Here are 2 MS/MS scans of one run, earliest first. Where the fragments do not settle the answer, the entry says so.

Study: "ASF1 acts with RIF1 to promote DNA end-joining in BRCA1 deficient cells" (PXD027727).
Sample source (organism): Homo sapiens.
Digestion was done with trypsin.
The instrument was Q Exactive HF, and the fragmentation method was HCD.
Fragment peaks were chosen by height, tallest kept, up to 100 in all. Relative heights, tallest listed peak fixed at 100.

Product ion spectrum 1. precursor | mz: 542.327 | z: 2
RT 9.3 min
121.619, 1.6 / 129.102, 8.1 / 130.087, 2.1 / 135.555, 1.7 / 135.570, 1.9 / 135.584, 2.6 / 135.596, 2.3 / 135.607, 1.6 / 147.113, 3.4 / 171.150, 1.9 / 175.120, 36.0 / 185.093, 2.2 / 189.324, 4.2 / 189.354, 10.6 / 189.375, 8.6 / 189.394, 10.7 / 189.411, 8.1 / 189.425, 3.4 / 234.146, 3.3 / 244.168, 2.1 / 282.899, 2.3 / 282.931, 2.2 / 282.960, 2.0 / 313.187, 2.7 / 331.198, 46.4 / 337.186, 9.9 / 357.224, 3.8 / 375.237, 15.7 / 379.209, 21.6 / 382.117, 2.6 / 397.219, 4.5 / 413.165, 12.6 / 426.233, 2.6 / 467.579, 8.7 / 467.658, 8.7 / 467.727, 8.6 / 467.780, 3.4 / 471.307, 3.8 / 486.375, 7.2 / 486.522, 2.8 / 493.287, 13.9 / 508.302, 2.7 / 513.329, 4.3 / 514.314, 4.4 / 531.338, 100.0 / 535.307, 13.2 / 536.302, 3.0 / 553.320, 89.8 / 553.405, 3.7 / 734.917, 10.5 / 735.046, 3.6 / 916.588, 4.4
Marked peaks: none made
Putative peptide: unidentified

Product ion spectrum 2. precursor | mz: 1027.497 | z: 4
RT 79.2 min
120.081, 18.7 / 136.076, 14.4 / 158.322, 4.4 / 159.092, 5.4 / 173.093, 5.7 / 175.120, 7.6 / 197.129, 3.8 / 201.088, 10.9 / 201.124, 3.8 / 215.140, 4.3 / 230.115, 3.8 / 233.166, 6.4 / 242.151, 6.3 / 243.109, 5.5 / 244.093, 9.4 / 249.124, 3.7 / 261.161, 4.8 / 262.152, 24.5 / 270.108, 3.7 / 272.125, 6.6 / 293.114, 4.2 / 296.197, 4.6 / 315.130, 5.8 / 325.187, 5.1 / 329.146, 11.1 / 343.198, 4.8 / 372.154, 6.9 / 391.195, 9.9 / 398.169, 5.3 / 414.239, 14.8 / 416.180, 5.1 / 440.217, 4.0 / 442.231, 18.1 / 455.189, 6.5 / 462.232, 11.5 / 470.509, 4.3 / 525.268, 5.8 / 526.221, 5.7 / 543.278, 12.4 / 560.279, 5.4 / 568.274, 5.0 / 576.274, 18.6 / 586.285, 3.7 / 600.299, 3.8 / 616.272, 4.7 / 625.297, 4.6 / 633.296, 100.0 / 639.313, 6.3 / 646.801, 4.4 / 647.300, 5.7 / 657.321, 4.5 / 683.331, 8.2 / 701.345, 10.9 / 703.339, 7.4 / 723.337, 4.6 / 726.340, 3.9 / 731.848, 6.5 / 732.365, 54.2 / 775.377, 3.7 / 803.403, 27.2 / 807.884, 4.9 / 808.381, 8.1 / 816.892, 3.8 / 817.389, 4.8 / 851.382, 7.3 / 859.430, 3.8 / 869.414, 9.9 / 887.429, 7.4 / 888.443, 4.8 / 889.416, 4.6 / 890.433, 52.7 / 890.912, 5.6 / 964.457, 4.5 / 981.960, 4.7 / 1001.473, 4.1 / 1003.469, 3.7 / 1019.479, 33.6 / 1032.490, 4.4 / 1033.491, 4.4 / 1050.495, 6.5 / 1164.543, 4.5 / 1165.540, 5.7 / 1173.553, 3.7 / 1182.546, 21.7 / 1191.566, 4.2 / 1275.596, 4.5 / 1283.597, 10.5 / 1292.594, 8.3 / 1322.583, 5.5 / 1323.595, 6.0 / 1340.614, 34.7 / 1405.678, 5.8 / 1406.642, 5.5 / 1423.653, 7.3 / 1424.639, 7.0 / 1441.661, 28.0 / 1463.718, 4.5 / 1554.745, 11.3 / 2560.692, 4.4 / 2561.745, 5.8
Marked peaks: none made
Putative peptide: not identified